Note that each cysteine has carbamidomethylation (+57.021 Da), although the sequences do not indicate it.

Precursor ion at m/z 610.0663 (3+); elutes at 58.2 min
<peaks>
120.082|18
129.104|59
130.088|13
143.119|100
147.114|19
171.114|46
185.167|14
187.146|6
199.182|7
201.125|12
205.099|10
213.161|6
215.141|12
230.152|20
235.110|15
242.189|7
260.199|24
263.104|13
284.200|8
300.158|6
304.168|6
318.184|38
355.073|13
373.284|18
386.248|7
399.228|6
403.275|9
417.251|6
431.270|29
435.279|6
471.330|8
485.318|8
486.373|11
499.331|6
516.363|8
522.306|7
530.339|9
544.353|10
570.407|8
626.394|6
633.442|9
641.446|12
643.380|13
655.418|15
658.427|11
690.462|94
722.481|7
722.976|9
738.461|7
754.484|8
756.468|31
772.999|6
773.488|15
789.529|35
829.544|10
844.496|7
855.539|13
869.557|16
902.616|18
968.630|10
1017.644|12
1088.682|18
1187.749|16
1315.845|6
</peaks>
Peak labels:
- 147.114: y1 +K
- 260.199: y2 +L
- 373.284: y3 +L
- 187.146: y3 2+
- 486.373: y4 +L
- 633.442: y5 +F
- 690.462: y6 +G
- 789.529: y7 +V
- 902.616: y8 +L
- 1017.644: y9 +D
- 1088.682: y10 +A
- 1187.749: y11 +V
- 1315.845: y12 +K
- 658.427: y12 2+
- 722.481: y13 2+ +K
- 772.999: y14 2+ +T
- 829.544: y15 2+ +I
- 171.114: b2 +AV
- 284.200: b3 +I
- 641.446: b6 +TKK
- 129.104: y1-H2O
- 130.088: y1-NH3
- 242.189: y2-H2O
- 143.119: a2
- 185.167: VI-CO internal
- 205.099: GF internal
- 213.161: VI internal
- 215.141: IT internal
- 230.152: TK internal
- 300.158: ADL internal
- 304.168: VGF internal
- 318.184: GFL internal
- 399.228: VADL internal
- 417.251: LVGF internal
- 431.270: GFLL internal
- 471.330: ITKK internal
- 120.082: imm F
- 722.976: y13 2+ isotope
Candidate peptides:
1) AVITKKVADLVGFLLLK (prob. 99%)
Modifications: none; Calculated mass: 1827.1597 Da; Explained intensity: 73%; Bonds covered: 15 of 16; Source protein: Melanoma-associated antigen 1 (MAGEA1, P43355); Protein positions: 100-116; Taxon: Homo sapiens; Order taken from the database: A1-V2

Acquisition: The sample was sourced from Homo sapiens. Peptides were generated by digestion with trypsin. These are HCD spectra.